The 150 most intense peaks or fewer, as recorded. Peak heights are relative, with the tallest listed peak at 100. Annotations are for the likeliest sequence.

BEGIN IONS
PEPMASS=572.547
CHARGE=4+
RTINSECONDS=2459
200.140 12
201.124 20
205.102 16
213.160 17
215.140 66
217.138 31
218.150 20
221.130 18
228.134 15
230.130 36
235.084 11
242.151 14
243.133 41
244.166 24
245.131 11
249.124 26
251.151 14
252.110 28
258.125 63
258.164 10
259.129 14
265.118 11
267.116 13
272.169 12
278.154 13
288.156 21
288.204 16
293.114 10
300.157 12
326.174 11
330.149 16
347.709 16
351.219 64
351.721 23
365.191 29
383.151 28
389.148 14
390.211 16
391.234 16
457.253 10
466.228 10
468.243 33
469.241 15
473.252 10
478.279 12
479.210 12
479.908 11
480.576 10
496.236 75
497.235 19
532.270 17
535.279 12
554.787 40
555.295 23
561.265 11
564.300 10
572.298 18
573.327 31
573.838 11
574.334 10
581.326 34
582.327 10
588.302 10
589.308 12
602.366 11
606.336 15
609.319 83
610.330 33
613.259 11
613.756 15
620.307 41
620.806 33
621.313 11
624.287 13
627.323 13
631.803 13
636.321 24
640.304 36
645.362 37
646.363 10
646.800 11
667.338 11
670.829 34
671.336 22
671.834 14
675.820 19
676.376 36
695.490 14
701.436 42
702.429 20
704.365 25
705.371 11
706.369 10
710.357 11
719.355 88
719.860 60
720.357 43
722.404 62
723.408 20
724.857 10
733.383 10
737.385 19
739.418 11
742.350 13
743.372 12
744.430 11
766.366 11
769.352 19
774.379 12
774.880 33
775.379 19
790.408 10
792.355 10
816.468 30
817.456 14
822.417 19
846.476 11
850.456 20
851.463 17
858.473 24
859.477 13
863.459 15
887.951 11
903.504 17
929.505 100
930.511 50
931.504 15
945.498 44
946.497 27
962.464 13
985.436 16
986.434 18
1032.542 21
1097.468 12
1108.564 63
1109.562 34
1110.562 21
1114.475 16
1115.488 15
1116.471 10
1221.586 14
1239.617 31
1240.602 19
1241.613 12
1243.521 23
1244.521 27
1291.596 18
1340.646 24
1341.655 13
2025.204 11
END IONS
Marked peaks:
mz,ion
218.15,y2
602.37,y5
701.44,y6
351.22,y6^2
816.47,y7
945.50,y8
473.25,y8^2
1108.56,y9
554.79,y9^2
1239.62,y10
620.31,y10^2
1340.65,y11
670.83,y11^2
719.36,y12^2
479.91,y12^3
245.13,b2
496.24,b4
609.32,b5
722.40,b6
850.46,b7
200.14,y2-H2O
201.12,y2-NH3
1221.59,y10-H2O
710.36,y12-H2O^2
774.38,y13-H2O^2
774.88,y13-NH3^2
887.95,y15-NH3^2
479.21,b4-NH3
929.51,b8-H2O
217.14,a2
468.24,a4
581.33,a5
242.15,int. LQ
251.15,int. HI
252.11,int. NH
265.12,int. YE-CO
293.11,int. YE
300.16,int. EVA
330.15,int. PTM
365.19,int. NHI
383.15,int. MNH
478.28,int. NHIL
351.72,y6^2+i
497.24,b4+i
582.33,a5+i
620.81,y10^2+i
621.31,y10^2+2i
671.34,y11^2+i
671.83,y11^2+2i
719.86,y12^2+i
720.36,y12^2+2i
723.41,b6+i
775.38,y13-NH3^2+i
851.46,b7+i
930.51,b8-H2O+i
946.50,y8+i
1109.56,y9+i
1110.56,y9+2i
1341.66,y11+i
Proposed sequence: LMNHILQPTMYEDVREVAK - 99%
Modified residues: none
Molecular formula: C100H163N27O30S2
Share of listed intensity explained: 52%
Cleavages seen: 13 of 18
Source protein: Basic juvenile hormone-suppressible protein 1 (LOC113509921, A0A6J1WF64)
Position in protein: 51-69
Organism: Galleria mellonella
Precursor neutral mass: 2286.159 Da
Likely interfering peptide: TIANVIDEIR (2+), giving b2 215.14, y2 288.20, y4 532.27, y5 645.36, y6 744.43, y7 858.47

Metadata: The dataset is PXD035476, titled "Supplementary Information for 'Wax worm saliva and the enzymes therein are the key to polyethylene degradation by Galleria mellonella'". Origin (species): Galleria mellonella. The sample: material: saliva; time: larva; medium: beeswax. Proteolysis: trypsin. Data were collected on Q Exactive HF.